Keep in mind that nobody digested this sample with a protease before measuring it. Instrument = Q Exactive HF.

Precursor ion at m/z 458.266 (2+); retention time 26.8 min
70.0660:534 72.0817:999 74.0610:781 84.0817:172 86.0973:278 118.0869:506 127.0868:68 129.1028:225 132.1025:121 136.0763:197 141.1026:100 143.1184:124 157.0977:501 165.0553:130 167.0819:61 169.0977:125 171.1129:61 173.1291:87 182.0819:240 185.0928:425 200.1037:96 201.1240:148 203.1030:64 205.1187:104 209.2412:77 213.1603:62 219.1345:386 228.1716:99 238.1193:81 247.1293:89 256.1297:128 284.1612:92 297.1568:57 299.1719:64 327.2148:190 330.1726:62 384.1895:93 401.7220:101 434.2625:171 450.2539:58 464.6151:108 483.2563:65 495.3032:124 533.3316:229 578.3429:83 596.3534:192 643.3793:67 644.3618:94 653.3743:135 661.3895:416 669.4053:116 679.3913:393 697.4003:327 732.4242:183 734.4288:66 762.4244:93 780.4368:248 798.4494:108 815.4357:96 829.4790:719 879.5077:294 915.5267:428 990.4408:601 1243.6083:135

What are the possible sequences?
AVRPATTTV
Chance of being right: 99%

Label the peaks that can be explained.
y(1) 118.09
y(2) 219.13
b(2) 171.11
b(3) 327.21
b(5) 495.30
b(6) 596.35
b(7) 697.40
b(8) 798.45
y(2)-H2O 201.12
b(6)-H2O 578.34
b(7)-H2O 679.39
b(8)-H2O 780.44
a(2) 143.12
a(7) 669.41
parent 915.53
immonium P 70.07
immonium V 72.08
immonium T 74.06

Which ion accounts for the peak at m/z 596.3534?
m/z 596.3534 = b(6); the first 6 residues (AVRPAT), charge 1+.

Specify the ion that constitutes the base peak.
The ion at m/z 72.0817 is immonium V, corresponding to the immonium ion of valine.

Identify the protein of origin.
Tyrosine-protein phosphatase non-receptor type 23 (PTPN23, Q9H3S7), residues 876 to 884.